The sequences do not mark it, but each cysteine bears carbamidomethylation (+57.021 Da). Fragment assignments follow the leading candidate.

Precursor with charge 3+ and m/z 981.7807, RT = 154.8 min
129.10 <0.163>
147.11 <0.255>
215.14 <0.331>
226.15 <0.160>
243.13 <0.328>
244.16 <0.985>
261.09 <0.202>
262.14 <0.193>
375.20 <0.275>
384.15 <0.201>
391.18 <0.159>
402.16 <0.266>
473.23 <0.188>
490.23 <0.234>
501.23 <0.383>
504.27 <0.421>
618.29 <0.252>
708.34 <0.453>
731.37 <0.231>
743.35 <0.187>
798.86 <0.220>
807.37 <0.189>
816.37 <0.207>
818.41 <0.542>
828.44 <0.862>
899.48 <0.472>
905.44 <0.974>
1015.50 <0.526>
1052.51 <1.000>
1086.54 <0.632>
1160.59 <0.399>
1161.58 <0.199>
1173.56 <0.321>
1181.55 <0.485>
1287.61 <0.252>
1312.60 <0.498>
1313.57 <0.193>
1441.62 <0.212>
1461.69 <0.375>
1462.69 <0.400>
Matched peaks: 147.11 y1 +K; 244.16 y2 +P; 375.20 y3 +M; 490.23 y4 +D; 618.29 y5 +Q; 731.37 y6 +L; 818.41 y7 +S; 905.44 y8 +S; 1052.51 y9 +F; 1181.55 y10 +E; 1312.60 y11 +M; 1441.62 y12 +E; 243.13 b2 +LE; 1015.50 b9; 1086.54 b10 +A; 1173.56 b11 +S; 1287.61 b12 +N; 708.34 b13^2 +Q; 816.37 b15^2 +SE; 129.10 y1-H2O; 226.15 y2-H2O; 743.35 b14-NH3^2; 807.37 b15-H2O^2; 215.14 a2; 261.09 internal-EM
Best hit: LEDSEVRSVASNQSEMEFSSLQDMPK
Match confidence: 0.99
Modifications: none
Error: -2.4 ppm
From protein: Cell cycle and apoptosis regulator protein 2 (CCAR2, Q8N163)
Protein positions: 668-693
Order taken from the database: L1-E2, D3-V9

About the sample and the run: The specimen is from Homo sapiens. Conditions of this sample: material: colorectal tissue, microdissected cells (FFPE); clinical group: normal mucosa. The enzyme used for digestion was trypsin. Fragmentation = HCD.